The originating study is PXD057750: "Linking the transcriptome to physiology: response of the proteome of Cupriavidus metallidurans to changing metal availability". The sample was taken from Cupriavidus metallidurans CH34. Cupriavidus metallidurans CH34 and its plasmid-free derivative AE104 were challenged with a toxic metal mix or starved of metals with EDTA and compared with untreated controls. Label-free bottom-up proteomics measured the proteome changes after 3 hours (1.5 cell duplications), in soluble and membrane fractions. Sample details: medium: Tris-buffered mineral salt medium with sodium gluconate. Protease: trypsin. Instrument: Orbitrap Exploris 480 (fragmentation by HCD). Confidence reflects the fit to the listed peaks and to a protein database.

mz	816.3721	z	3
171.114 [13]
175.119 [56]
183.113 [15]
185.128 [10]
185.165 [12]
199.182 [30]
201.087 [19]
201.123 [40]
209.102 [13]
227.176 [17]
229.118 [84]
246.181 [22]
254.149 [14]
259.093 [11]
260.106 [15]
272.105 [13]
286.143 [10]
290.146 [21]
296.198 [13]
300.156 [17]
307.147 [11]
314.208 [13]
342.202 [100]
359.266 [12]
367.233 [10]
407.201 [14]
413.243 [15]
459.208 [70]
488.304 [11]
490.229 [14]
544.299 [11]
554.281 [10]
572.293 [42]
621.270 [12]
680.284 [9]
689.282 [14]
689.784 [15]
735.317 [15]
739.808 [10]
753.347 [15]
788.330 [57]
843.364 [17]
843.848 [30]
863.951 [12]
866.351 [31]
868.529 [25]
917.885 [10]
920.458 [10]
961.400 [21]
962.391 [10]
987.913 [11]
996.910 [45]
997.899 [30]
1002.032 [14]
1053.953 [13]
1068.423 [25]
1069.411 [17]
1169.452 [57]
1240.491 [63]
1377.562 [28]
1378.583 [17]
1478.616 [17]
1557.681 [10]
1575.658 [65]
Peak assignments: y1 +R 175.119, y2 +D 290.146, y4 +AE 490.229, y5 +M 621.270, y6 +N 735.317, y7 +M 866.351, y9 +SD 1068.423, y10 +T 1169.452, y11 +A 1240.491, y12 +H 1377.562, y12^2 689.282, y13 +T 1478.616, y13^2 739.808, y14 +P 1575.658, y14^2 788.330, y16^2 +MQ 917.885, y17^2 +S 961.400, y18^2 +A 996.910, b2 +LD 229.118, b3 +L 342.202, y12-H2O^2 680.284, y15-H2O^2 843.364, y15-NH3^2 843.848, y18-H2O^2 987.913, a2 201.123, a3 314.208, internal IA 185.128, internal LI-CO 199.182, internal AE 201.087, internal HA 209.102, internal LI 227.176, internal MQ 260.106, internal DLIA 413.243, y12^2 iso1 689.784
First choice: LDLIASMQPTHATSDMNMAEDR, confident
Elemental formula: C99H163N29O37S3; Calculated monoisotopic mass: 2446.0927 Da; Error: +0.7 ppm; Matched intensity: 66%; Cleavages seen: 17 of 21; Species: Cupriavidus metallidurans; Neutral mass: 2446.094 Da; Order not shown by the fragments: L1-D2, M7-Q8, S14-D15, A19-E20